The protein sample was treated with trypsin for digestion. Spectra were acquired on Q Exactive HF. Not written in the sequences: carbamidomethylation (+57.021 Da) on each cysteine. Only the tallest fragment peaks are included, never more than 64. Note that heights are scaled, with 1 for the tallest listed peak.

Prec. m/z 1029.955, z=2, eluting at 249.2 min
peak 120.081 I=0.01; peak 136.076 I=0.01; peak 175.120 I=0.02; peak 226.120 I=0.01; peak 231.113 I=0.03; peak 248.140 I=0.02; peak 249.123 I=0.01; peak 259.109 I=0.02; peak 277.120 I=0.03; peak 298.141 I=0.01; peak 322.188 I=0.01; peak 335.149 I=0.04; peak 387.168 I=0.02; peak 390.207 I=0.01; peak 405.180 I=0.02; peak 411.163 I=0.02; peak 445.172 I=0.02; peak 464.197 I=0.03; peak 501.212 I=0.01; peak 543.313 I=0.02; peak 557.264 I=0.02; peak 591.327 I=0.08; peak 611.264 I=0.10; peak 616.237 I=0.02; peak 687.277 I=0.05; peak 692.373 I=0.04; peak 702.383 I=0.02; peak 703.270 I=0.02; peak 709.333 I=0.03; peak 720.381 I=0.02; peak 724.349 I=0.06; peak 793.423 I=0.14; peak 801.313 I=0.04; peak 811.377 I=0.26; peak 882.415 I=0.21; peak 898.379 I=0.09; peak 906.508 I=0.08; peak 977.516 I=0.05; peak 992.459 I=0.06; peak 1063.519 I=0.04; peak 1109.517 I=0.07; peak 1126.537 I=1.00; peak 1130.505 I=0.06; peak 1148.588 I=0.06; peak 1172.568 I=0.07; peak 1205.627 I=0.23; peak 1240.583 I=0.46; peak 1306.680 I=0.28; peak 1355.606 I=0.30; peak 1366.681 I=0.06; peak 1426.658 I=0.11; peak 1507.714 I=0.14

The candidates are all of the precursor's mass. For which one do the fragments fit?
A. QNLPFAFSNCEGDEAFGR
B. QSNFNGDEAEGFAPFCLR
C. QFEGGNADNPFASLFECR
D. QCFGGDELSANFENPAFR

Candidate C: QFEGGNADNPFASLFECR. b and y ions that find a matching peak: 1 for A, 1 for B, 12 for C and 2 for D.

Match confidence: 0.99
Assigned peaks:
175.120	y1
335.149	y2
464.197	y3
611.264	y4
724.349	y5
811.377	y6
882.415	y7
1126.537	y9
1240.583	y10
1355.606	y11
1426.658	y12
405.180	b3
1109.517	y9-NH3
259.109	b2-NH3
387.168	b3-H2O
445.172	b4-NH3
501.212	b5-H2O
616.237	b6-NH3
687.277	b7-NH3
801.313	b8-H2O
248.140	a2
249.123	int FE-CO
277.120	int FE
390.207	int LFE
120.081	immonium F